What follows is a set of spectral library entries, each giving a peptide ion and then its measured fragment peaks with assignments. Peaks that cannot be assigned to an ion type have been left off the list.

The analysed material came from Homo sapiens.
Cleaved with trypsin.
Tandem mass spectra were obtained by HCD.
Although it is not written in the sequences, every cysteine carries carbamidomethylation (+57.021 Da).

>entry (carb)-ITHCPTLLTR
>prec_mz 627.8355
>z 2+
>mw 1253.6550
Ion m/z;I;annotation
110.072;44.1;imm(H)
112.088;4.3;imm(R-NH3)
129.103;19.4;a1
157.098;11.5;b1
158.093;5.0;y1-NH3
175.119;23.9;y1
187.144;5.1;int(TL-CO)
211.119;5.8;int(TH-CO)
215.139;5.6;int(TL)
239.114;21.4;int(TH)
276.169;4.1;y2
298.097;18.1;int(HC)
367.209;6.4;a3
377.194;4.6;b3-H2O
389.251;4.7;y3
395.203;11.8;b3
399.145;14.3;int(THC)
527.237;7.8;a4
555.234;11.7;b4
700.435;100.0;y6
860.466;75.0;y7
997.523;13.2;y8
P(correct): 99%